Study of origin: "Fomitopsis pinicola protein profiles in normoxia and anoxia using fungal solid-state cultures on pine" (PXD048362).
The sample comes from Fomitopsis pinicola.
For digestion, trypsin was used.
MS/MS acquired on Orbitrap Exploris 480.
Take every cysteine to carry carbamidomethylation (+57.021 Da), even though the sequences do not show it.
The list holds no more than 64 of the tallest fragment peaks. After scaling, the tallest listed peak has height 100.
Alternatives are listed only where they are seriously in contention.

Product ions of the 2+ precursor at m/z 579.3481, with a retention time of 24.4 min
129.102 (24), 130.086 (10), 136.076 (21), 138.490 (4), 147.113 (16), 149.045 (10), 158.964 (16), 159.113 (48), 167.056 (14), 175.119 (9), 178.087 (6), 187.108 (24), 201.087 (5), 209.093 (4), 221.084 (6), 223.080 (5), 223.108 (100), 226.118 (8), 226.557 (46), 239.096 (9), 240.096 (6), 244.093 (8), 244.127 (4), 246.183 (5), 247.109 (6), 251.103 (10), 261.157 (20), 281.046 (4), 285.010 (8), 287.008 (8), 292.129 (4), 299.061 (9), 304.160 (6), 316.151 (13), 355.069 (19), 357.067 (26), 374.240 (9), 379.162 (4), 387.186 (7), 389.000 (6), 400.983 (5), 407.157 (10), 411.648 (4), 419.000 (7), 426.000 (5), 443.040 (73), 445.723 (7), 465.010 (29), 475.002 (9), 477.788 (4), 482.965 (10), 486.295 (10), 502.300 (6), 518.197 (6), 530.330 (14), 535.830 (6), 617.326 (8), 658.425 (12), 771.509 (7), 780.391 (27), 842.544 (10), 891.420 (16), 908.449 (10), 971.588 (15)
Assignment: SVEALKGVQVK [firm, 99%]
Calculated monoisotopic mass: 1156.6816 Da
Matched intensity: 27%
Observed mass: 1156.682 Da
Fragment ions:
129.102 24 y1-H2O
130.086 10 y1-NH3
136.076 21 none
138.490 4 none
147.113 16 y1
149.045 10 none
158.964 16 none
159.113 48 a2
167.056 14 none
175.119 9 none
178.087 6 none
187.108 24 b2
201.087 5 none
209.093 4 none
221.084 6 none
223.080 5 none
223.108 100 none
226.118 8 none
226.557 46 none
239.096 9 none
240.096 6 none
244.093 8 none
244.127 4 none
246.183 5 y2
247.109 6 none
251.103 10 none
261.157 20 none
281.046 4 none
285.010 8 none
287.008 8 none
292.129 4 none
299.061 9 none
304.160 6 none
316.151 13 b3
355.069 19 none
357.067 26 none
374.240 9 y3
379.162 4 none
387.186 7 b4
389.000 6 none
400.983 5 none
407.157 10 none
411.648 4 none
419.000 7 none
426.000 5 none
443.040 73 none
445.723 7 none
465.010 29 none
475.002 9 none
477.788 4 y9-NH3^2
482.965 10 none
486.295 10 y9^2
502.300 6 none
518.197 6 none
530.330 14 y5
535.830 6 y10^2
617.326 8 none
658.425 12 y6
771.509 7 y7
780.391 27 none
842.544 10 y8
891.420 16 none
908.449 10 none
971.588 15 y9
Likely co-fragmented peptide: SYQYDQINK/2 at m/z 579.78, with b2 251.103; y2 261.157; b3 379.162; y4 502.300; y5 617.326; y6 780.391; y7 908.449